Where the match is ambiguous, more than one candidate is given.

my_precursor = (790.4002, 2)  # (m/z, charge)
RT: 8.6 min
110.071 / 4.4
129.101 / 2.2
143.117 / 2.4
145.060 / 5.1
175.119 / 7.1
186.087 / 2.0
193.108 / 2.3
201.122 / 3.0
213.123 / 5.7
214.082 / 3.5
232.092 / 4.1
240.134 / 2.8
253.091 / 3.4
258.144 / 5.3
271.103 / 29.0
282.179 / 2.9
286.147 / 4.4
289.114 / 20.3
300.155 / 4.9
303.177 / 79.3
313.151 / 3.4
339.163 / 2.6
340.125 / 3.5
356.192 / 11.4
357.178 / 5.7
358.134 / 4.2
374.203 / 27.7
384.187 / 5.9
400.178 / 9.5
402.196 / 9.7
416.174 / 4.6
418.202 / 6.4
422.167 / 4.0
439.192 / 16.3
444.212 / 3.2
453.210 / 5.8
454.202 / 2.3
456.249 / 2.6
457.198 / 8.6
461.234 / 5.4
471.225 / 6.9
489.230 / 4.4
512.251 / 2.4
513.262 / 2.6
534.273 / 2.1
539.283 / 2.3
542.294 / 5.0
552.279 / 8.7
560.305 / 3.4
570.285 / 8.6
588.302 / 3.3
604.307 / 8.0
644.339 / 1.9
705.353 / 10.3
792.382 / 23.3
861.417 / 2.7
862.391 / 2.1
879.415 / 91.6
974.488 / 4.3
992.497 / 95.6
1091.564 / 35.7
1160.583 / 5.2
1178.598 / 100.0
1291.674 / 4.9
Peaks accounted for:
m/z 175.119: y1
m/z 303.177: y2
m/z 418.202: y3
m/z 604.307: y5
m/z 705.353: y6
m/z 792.382: y7
m/z 879.415: y8
m/z 992.497: y9
m/z 1091.564: y10
m/z 1178.598: y11
m/z 1291.674: y12
m/z 145.060: b2
m/z 232.092: b3
m/z 289.114: b4
m/z 402.196: b5
m/z 489.230: b6
m/z 588.302: b7
m/z 286.147: y2-NH3
m/z 862.391: y8-NH3
m/z 974.488: y9-H2O
m/z 1160.583: y11-H2O
m/z 214.082: b3-H2O
m/z 271.103: b4-H2O
m/z 384.187: b5-H2O
m/z 570.285: b7-H2O
m/z 374.203: a5
m/z 461.234: a6
m/z 560.305: a7
m/z 201.122: int IS
m/z 240.134: int SGI-H2O
m/z 258.144: int SGI
Best hit: SGSGISVISSTSVDQR
Reliability: confident
Mods: none
Elemental formula: C63H110N20O27
Theoretical neutral mass: 1578.7849 Da
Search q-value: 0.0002
Observed mass: 1578.786 Da
Residues the ladder does not order: S1-G2, S12-V13

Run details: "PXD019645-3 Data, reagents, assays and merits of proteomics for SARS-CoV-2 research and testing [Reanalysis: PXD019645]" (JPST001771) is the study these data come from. Sample conditions: material: cells. Enzyme: trypsin. The experiment used Orbitrap Fusion Lumos as its mass spectrometer.